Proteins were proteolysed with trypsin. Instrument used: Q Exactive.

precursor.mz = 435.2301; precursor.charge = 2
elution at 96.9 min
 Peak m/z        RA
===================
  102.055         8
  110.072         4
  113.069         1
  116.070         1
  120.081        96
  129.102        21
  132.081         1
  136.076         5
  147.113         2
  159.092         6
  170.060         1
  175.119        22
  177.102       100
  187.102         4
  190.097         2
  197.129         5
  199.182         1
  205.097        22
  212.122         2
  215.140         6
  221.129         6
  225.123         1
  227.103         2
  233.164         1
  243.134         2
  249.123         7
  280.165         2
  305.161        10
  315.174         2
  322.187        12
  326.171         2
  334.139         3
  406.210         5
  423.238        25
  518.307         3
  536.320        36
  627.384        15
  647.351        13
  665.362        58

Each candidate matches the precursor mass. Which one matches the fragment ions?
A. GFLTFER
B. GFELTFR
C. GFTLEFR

Selected: B, GFELTFR. Number of matched b and y ions: 3 for A, 7 for B and 4 for C.

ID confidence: 99%
Peaks accounted for:
175.119	y_1
322.187	y_2
423.238	y_3
536.320	y_4
665.362	y_5
205.097	b_2
334.139	b_3
305.161	y_2-NH3
406.210	y_3-NH3
518.307	y_4-H2O
647.351	y_5-H2O
177.102	a_2
197.129	int. LT-H2O
215.140	int. LT
221.129	int. TF-CO
225.123	int. EL-H2O
243.134	int. EL
249.123	int. TF
102.055	imm. E
120.081	imm. F